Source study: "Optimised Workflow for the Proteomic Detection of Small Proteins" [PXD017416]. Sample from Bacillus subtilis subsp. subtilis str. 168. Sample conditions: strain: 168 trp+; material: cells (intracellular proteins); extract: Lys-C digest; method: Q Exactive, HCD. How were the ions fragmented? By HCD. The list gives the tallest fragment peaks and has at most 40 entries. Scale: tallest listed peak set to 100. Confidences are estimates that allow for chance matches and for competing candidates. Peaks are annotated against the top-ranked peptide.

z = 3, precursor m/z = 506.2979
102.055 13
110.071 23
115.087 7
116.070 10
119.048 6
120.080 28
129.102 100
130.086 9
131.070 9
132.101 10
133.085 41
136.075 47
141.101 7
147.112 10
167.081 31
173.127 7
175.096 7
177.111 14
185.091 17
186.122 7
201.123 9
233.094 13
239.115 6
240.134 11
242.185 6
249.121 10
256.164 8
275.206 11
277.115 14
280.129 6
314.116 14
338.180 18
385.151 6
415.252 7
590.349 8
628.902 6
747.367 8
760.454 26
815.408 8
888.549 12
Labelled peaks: a1 102.055, y1-H2O 129.102, y1-NH3 130.086, y1 147.112, a2 233.094, int(AAI) 256.164, y2 275.206, b3-H2O 314.116, b4-H2O 385.151, y5 590.349, y12 2+ 628.902, y7 760.454, y8 888.549
Call: EMAAILKGLSVEKK
P(correct): 0.90
PTMs: none; Monoisotopic mass: 1515.8695 Da; Precursor mass error: +1.6 ppm; Bond coverage: 6 of 13; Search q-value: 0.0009; Taxon: Bacillus subtilis; Observed mass: 1515.872 Da; Order not shown by the fragments: E1-M2, A3-L6, G8-L9, S10-E12